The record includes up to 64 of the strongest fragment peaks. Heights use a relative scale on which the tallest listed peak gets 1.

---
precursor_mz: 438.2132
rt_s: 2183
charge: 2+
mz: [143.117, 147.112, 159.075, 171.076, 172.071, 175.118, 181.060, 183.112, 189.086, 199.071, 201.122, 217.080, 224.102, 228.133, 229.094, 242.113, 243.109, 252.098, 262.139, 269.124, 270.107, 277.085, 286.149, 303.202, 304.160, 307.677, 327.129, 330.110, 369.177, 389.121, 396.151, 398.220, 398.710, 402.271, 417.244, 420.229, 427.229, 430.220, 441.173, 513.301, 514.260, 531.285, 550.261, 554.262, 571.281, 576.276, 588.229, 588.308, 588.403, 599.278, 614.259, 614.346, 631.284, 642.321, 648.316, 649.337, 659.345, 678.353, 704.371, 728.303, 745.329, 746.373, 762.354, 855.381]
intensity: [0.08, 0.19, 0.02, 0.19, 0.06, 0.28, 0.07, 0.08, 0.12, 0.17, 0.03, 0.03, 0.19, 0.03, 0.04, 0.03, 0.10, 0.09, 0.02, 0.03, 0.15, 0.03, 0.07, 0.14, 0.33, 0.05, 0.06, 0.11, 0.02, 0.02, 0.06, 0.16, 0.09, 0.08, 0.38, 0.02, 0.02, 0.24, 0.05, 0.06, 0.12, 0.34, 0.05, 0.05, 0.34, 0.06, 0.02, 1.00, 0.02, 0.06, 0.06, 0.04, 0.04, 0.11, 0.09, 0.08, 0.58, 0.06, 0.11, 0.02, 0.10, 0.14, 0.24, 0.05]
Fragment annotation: int. SA at 159.075; int. GN at 172.071; y1 at 175.118; a2 at 189.086; b2-H2O at 199.071; b2 at 217.080; int. NL at 228.133; int. AGN at 243.109; b3-H2O at 270.107; y2-H2O at 286.149; y2 at 304.160; b4-H2O at 327.129; y3 at 417.244; b5-H2O at 441.173; y4-NH3 at 514.260; y4 at 531.285; y5-NH3 at 571.281; y5 at 588.308; y6-NH3 at 642.321; y6 at 659.345; y7 at 746.373
Hits: {"ESAGNLER": 0.99}
Modifications: none; Calculated mass: 874.4145 Da; Precursor mass error: -3.0 ppm; Explained intensity: 57%; Backbone bonds with an ion: 7 of 7; Protein match: Flagellar M-ring protein (B9G79_02450, A0A1Z3N4V0); Protein positions: 351-358; Measured neutral mass: 874.412 Da; Order not shown by the fragments: none

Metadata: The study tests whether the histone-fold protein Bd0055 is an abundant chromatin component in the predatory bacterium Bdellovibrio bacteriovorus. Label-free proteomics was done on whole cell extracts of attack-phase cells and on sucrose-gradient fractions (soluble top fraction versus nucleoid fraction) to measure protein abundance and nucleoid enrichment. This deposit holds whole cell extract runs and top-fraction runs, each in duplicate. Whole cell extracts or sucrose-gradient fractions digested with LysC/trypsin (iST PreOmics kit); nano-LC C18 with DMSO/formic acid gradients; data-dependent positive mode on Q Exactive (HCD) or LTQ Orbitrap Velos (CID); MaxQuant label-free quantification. Sample conditions: organism: Bdellovibrio bacteriovorus; material: cells; extract: whole cell extract; method: Q Exactive, HCD, 120 min gradient. Protein digestion was performed with trypsin. Fragmentation was done with HCD.